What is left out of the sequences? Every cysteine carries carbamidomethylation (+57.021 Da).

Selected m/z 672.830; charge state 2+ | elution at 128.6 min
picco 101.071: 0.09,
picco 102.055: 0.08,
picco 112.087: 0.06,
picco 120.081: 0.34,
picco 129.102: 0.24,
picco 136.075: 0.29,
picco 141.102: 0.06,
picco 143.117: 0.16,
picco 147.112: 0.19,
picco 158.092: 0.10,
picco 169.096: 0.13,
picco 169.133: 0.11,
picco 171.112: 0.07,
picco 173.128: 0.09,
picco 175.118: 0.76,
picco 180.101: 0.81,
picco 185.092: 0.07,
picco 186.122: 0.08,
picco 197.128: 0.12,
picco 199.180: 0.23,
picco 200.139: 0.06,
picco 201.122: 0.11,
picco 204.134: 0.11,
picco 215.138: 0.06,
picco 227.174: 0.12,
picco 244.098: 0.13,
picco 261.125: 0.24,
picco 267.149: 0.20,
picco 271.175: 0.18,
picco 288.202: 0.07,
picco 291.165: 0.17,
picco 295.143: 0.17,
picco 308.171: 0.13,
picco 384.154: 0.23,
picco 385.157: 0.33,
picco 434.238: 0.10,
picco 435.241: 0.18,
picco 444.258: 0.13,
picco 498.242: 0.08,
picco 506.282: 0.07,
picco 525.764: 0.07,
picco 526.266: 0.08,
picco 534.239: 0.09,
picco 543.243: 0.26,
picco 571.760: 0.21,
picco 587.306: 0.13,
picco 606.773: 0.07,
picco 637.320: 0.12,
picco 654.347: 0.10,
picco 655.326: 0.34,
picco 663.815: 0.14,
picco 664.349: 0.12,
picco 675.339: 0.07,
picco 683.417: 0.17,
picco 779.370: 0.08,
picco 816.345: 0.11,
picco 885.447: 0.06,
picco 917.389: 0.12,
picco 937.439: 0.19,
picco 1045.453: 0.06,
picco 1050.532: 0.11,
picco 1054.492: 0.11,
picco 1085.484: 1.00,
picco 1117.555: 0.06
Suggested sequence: (pyro)-QRDELLCGVSGK (90%)
Intensity explained: 13%
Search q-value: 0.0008
Stretches of unproven order: Q1-V9
Ions assigned:
picco 101.071: 0.09 <Q immonium>,
picco 102.055: 0.08 <E immonium>,
picco 112.087: 0.06 <R-NH3 immonium>,
picco 120.081: 0.34 <?>,
picco 129.102: 0.24 <y1-H2O>,
picco 136.075: 0.29 <?>,
picco 141.102: 0.06 <?>,
picco 143.117: 0.16 <?>,
picco 147.112: 0.19 <y1>,
picco 158.092: 0.10 <?>,
picco 169.096: 0.13 <?>,
picco 169.133: 0.11 <?>,
picco 171.112: 0.07 <?>,
picco 173.128: 0.09 <?>,
picco 175.118: 0.76 <?>,
picco 180.101: 0.81 <?>,
picco 185.092: 0.07 <?>,
picco 186.122: 0.08 <y2-H2O>,
picco 197.128: 0.12 <?>,
picco 199.180: 0.23 <?>,
picco 200.139: 0.06 <?>,
picco 201.122: 0.11 <?>,
picco 204.134: 0.11 <y2>,
picco 215.138: 0.06 <?>,
picco 227.174: 0.12 <?>,
picco 244.098: 0.13 <?>,
picco 261.125: 0.24 <?>,
picco 267.149: 0.20 <?>,
picco 271.175: 0.18 <?>,
picco 288.202: 0.07 <?>,
picco 291.165: 0.17 <y3>,
picco 295.143: 0.17 <y6-H2O++>,
picco 308.171: 0.13 <?>,
picco 384.154: 0.23 <?>,
picco 385.157: 0.33 <?>,
picco 434.238: 0.10 <?>,
picco 435.241: 0.18 <?>,
picco 444.258: 0.13 <?>,
picco 498.242: 0.08 <?>,
picco 506.282: 0.07 <?>,
picco 525.764: 0.07 <?>,
picco 526.266: 0.08 <?>,
picco 534.239: 0.09 <?>,
picco 543.243: 0.26 <?>,
picco 571.760: 0.21 <?>,
picco 587.306: 0.13 <?>,
picco 606.773: 0.07 <?>,
picco 637.320: 0.12 <?>,
picco 654.347: 0.10 <?>,
picco 655.326: 0.34 <?>,
picco 663.815: 0.14 <prec-H2O++>,
picco 664.349: 0.12 <?>,
picco 675.339: 0.07 <?>,
picco 683.417: 0.17 <?>,
picco 779.370: 0.08 <?>,
picco 816.345: 0.11 <?>,
picco 885.447: 0.06 <?>,
picco 917.389: 0.12 <?>,
picco 937.439: 0.19 <?>,
picco 1045.453: 0.06 <?>,
picco 1050.532: 0.11 <?>,
picco 1054.492: 0.11 <b9>,
picco 1085.484: 1.00 <?>,
picco 1117.555: 0.06 <?>

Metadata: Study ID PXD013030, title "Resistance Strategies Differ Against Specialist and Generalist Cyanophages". Recorded for this sample: organism: Synechococcus; treatment: cyanophage infection. Protein cleavage by trypsin. Run on Q Exactive, fragmented with HCD.